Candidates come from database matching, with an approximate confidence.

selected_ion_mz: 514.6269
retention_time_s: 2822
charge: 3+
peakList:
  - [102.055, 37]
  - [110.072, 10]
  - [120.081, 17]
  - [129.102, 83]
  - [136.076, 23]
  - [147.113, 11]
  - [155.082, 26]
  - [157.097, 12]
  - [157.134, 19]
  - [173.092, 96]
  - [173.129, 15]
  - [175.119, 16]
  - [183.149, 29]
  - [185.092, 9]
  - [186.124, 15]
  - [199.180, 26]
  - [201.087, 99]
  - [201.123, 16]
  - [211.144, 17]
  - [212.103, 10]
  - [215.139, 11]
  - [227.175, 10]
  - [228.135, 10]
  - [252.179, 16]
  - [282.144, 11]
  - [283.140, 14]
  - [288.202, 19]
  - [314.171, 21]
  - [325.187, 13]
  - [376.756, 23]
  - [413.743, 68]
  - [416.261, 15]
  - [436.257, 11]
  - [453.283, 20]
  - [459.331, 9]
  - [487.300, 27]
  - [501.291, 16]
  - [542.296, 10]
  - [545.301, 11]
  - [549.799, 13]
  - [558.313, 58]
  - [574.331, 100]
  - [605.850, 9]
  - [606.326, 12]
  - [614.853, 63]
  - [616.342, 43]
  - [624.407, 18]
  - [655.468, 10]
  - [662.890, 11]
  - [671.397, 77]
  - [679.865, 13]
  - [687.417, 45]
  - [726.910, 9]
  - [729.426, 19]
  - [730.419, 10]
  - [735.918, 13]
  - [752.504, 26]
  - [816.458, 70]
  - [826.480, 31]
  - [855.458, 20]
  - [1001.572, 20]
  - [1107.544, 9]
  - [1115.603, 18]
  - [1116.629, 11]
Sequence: AEILNGKEISAQIR
Assignment confidence: 0.99
Mass error: +1.0 ppm
Backbone bonds with an ion: 12 of 13
Species: Homo sapiens
Precursor neutral mass: 1540.859 Da
Order not shown by the fragments: G6-K7
Annotation: [(175.119, "y1"), (288.202, "y2"), (416.261, "y3"), (487.300, "y4"), (574.331, "y5"), (687.417, "y6"), (816.458, "y7"), (1001.572, "y9"), (501.291, "y9^2"), (558.313, "y10^2"), (614.853, "y11^2"), (671.397, "y12^2"), (735.918, "y13^2"), (201.087, "b2"), (314.171, "b3"), (855.458, "b8"), (549.799, "y10-NH3^2"), (605.850, "y11-H2O^2"), (662.890, "y12-NH3^2"), (726.910, "y13-H2O^2"), (173.092, "a2"), (173.129, "internal IS-CO"), (186.124, "internal GK"), (199.180, "internal IL-CO"), (201.123, "internal IS"), (227.175, "internal IL"), (228.135, "internal LN"), (102.055, "Imm-E")]

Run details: In terms of species, the sample is from Homo sapiens. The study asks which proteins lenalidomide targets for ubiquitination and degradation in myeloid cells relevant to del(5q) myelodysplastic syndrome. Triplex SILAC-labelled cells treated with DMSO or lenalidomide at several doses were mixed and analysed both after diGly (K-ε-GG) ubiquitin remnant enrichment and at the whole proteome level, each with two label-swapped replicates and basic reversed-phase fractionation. Sample conditions: extract: whole proteome; method: triplex SILAC (light/medium/heavy), basic reversed-phase fractionation, Q Exactive; silac mix: light DMSO, medium lenalidomide 1 uM, heavy lenalidomide 10 uM; fraction: 03. Fragmentation: HCD.